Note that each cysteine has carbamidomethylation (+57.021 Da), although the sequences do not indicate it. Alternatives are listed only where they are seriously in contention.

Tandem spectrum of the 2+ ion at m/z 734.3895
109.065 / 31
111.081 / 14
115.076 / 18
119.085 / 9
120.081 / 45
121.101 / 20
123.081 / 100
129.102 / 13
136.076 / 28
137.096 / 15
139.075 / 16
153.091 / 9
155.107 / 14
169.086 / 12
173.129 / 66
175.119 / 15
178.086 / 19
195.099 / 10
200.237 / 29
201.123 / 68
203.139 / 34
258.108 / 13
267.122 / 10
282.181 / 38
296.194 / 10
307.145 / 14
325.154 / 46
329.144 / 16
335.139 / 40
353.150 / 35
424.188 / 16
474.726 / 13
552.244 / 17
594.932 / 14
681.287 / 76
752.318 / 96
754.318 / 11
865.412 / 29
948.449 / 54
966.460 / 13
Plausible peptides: {"[+42.0106]-YFAQEALTVLSLA": "strong"}
Precursor mass error: -0.9 ppm; Intensity explained: 62%; Cleavages seen: 8 of 12; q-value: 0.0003; Protein match: Serine/threonine-protein phosphatase 2A 65 kDa regulatory subunit A alpha isoform (Ppp2r1a, Q76MZ3); Position in protein: 577-589; Taxon: Mus musculus
Peak assignments:
- b6, 752.32
- b5, 681.29
- int TV, 201.12
- int TV-CO, 173.13
- b8-H2O, 948.45
- a2, 325.15
- imm. F, 120.08
- b2-H2O, 335.14
- b2, 353.15
- y2, 203.14
- b7, 865.41
- imm. Y, 136.08
- a1, 178.09
- b4, 552.24
- b3, 424.19
- int AQE, 329.14
- b8, 966.46
- int QE, 258.11

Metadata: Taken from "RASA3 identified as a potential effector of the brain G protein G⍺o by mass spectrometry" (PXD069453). Sample source (organism): Mus musculus. Sample details: material: whole brain lysate immunoprecipitate; treatment: anti-Gαo IP, GDP; dose: 100 µM nucleotide; extract: gel plug in-gel tryptic digest. Protease used: trypsin. Instrument of acquisition: Q Exactive Plus.